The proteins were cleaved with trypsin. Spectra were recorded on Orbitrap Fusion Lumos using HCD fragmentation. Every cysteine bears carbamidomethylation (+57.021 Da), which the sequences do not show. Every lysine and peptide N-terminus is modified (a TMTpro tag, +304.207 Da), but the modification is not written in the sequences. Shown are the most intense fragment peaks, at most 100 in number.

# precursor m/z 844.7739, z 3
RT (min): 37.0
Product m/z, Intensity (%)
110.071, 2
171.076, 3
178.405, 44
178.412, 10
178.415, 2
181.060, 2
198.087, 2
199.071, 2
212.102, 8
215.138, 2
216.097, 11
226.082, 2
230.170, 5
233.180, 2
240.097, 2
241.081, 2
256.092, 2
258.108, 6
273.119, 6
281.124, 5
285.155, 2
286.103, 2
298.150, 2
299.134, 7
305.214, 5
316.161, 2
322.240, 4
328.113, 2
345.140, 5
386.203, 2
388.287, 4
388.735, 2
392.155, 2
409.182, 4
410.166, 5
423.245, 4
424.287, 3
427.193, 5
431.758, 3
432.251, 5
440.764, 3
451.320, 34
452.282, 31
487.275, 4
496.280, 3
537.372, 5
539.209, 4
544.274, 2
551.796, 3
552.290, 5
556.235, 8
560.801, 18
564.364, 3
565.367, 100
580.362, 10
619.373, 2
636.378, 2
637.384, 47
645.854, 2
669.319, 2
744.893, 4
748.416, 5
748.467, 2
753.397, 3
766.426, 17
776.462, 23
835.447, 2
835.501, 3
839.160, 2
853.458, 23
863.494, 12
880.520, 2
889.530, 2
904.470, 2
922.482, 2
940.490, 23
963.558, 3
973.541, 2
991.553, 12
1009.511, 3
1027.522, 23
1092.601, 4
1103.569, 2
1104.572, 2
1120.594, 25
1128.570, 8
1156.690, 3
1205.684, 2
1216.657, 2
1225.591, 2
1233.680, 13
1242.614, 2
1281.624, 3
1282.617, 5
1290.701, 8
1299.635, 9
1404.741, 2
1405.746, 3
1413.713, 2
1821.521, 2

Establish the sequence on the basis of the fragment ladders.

At charge 3+, a precursor m/z of 844.7739 gives a neutral mass of 2531.300 Da.

y ladder as read from the C-terminus, with water plus a proton (19.018) as the base:
y1 451.320: +432.302 = K(+304.21)
y2 580.362: +129.042 = E
y3 637.384: +57.022 = G
y4 766.426: +129.042 = E
y5 853.458: +87.032 = S
y6 940.490: +87.032 = S
y7 1027.522: +87.032 = S
y8 1128.570: +101.048 = T
y9 1242.614: +114.044 = N
y10 1299.635: +57.021 = G
From the last y ion to the intact peptide (MH+): 1232.67 = a gap, left open

b series, N-terminal end first, starting from the mass of a proton (1.007):
b1 452.282: +451.275 = F with the terminal +304.21
b2 565.367: +113.085 = L/I
b4 776.462: +211.095 = perhaps N + P (order unknown)
b5 863.494: +87.032 = S
b6 991.553: +128.059 = Q
b7 1120.594: +129.041 = E
b8 1233.680: +113.086 = L/I
b9 1290.701: +57.021 = G
b10 1404.741: +114.040 = N

From these steps alone: FL{211.095}SQELGNTSSSEGEK. Each L may be isoleucine.

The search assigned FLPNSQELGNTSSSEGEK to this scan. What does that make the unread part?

PN accounts for the 211.095 gap (calc. 211.096).
Calculated mass 2531.300 Da; observed 2531.300 Da.

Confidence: high
Fragment matches: 451.32 is y1 +K, 580.36 is y2 +E, 637.38 is y3 +G, 766.43 is y4 +E, 853.46 is y5 +S, 940.49 is y6 +S, 1027.52 is y7 +S, 1128.57 is y8 +T, 1242.61 is y9 +N, 1299.64 is y10 +G, 452.28 is b1 +F, 565.37 is b2 +L, 776.46 is b4 +PN, 863.49 is b5 +S, 991.55 is b6 +Q, 1120.59 is b7 +E, 1233.68 is b8 +L, 1290.70 is b9 +G, 1404.74 is b10 +N, 619.37 is y3-H2O, 748.42 is y4-H2O, 835.45 is y5-H2O, 922.48 is y6-H2O, 1009.51 is y7-H2O, 1225.59 is y9-NH3, 1281.62 is y10-H2O, 1282.62 is y10-NH3, 973.54 is b6-H2O, 1103.57 is b7-NH3, 1216.66 is b8-NH3, 424.29 is a1, 537.37 is a2, 748.47 is a4, 835.50 is a5, 963.56 is a6, 1092.60 is a7, 1205.68 is a8, 198.09 is int SQ-H2O, 212.10 is int PN, 216.10 is int SQ, 240.10 is int QE-H2O, 258.11 is int QE, 273.12 is int GNT, 281.12 is int PNS-H2O, 285.16 is int LGN, 299.13 is int PNS, 345.14 is int SQE, 386.20 is int LGNT, 427.19 is int PNSQ, 556.24 is int PNSQE, 669.32 is int PNSQEL, 305.21 is intact tag, 1104.57 is b7-NH3 isotope, 1405.75 is b10 isotope